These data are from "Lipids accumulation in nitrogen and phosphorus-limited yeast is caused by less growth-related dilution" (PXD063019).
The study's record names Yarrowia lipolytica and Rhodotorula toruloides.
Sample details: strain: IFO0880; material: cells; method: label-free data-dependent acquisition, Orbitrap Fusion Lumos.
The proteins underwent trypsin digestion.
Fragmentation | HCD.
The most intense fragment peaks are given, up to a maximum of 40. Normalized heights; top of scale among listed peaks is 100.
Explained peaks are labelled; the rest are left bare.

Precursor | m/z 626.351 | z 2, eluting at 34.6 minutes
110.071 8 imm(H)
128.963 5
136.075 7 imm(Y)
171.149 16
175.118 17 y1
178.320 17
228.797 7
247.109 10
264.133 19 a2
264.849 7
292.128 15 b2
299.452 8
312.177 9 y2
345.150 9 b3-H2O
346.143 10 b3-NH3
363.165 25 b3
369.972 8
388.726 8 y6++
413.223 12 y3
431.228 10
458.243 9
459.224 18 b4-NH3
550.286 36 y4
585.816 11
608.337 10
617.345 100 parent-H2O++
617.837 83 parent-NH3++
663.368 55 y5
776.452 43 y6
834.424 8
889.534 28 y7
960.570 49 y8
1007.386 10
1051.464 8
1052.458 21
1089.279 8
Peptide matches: {"QYALIIHTHR": "99%"}
Modified residues: none | Chemical formula: C57H90N18O14 | Monoisotopic mass: 1250.6884 Da | Matched intensity: 76% | Cleavages seen: 8 of 9 | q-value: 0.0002 | Precursor neutral mass: 1250.687 Da | Residues the ladder does not order: Q1-Y2